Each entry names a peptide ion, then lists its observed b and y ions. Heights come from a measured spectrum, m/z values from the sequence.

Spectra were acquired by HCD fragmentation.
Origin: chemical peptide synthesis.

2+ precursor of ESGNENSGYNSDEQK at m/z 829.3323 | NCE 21
• 147.113;32 [y1]
• 217.082;5 [b2]
• 275.171;30 [y2]
• 388.146;20 [b4]
• 404.214;23 [y3]
• 517.189;36 [b5]
• 519.241;27 [y4]
• 606.273;60 [y5]
• 631.232;22 [b6]
• 635.763;10 [y11²⁺]
• 692.784;14 [y12²⁺]
• 718.264;12 [b7]
• 720.316;99 [y6]
• 721.295;77 [y13²⁺]
• 764.811;25 [y14²⁺]
• 775.285;9 [b8]
• 883.379;35 [y7]
• 938.349;18 [b9]
• 940.401;100 [y8]
• 1027.433;93 [y9]
• 1052.392;9 [b10]
• 1139.424;7 [b11]
• 1141.476;85 [y10]
• 1254.451;8 [b12]
• 1270.518;23 [y11]
• 1441.583;7 [y13]
• 1511.552;10 [b14]

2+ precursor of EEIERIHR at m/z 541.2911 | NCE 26
• 175.119;97 [y1]
• 259.092;9 [b2]
• 291.185;33 [y4²⁺]
• 312.178;10 [y2]
• 412.248;65 [y6²⁺]
• 425.262;9 [y3]
• 476.770;46 [y7²⁺]
• 501.219;4 [b4]
• 657.320;7 [b5]
• 770.404;4 [b6]
• 907.463;100 [b7]

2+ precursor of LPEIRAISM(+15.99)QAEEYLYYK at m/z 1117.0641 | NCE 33
• 147.113;44 [y1]
• 211.144;4 [b2]
• 310.176;100 [y2]
• 340.187;18 [b3]
• 473.239;88 [y3]
• 578.313;15 [b10²⁺]
• 586.324;32 [y4]
• 609.372;8 [b5]
• 613.832;14 [b11²⁺]
• 678.353;31 [b12²⁺]
• 680.409;10 [b6]
• 742.874;99 [b13²⁺]
• 749.387;19 [y5]
• 793.493;37 [b7]
• 824.406;51 [b14²⁺]
• 878.429;12 [y6]
• 880.525;7 [b8]
• 880.948;8 [b15²⁺]
• 947.474;14 [y15²⁺]
• 1007.472;9 [y7]
• 1027.560;10 [b9]
• 1044.011;6 [b17²⁺]
• 1060.522;12 [y17²⁺]
• 1078.509;6 [y8]
• 1155.619;9 [b10]
• 1206.568;4 [y9]
• 1226.656;9 [b11]
• 1355.699;18 [b12]
• 1484.741;32 [b13]
• 1647.805;18 [b14]
• 1760.889;19 [b15]
• 1923.952;12 [b16]

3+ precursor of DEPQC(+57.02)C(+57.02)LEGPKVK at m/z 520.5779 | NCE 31
• 147.113;49 [y1]
• 245.077;67 [b2]
• 246.181;16 [y2]
• 264.679;19 [y5²⁺]
• 471.329;15 [y4]
• 528.350;53 [y5]
• 545.773;7 [y9²⁺]
• 609.802;7 [y10²⁺]
• 657.393;32 [y6]
• 658.328;100 [y11²⁺]
• 770.477;13 [y7]
• 930.508;15 [y8]
• 1090.538;30 [y9]

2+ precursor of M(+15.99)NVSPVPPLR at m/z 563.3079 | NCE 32
• 175.119;7 [y1]
• 262.086;52 [b2]
• 339.719;2 [y6²⁺]
• 361.154;58 [b3]
• 385.256;4 [y3]
• 448.186;15 [b4]
• 482.309;51 [y4]
• 581.377;3 [y5]
• 644.307;3 [b6]
• 678.430;81 [y6]
• 765.462;100 [y7]
• 864.530;20 [y8]
• 978.573;4 [y9]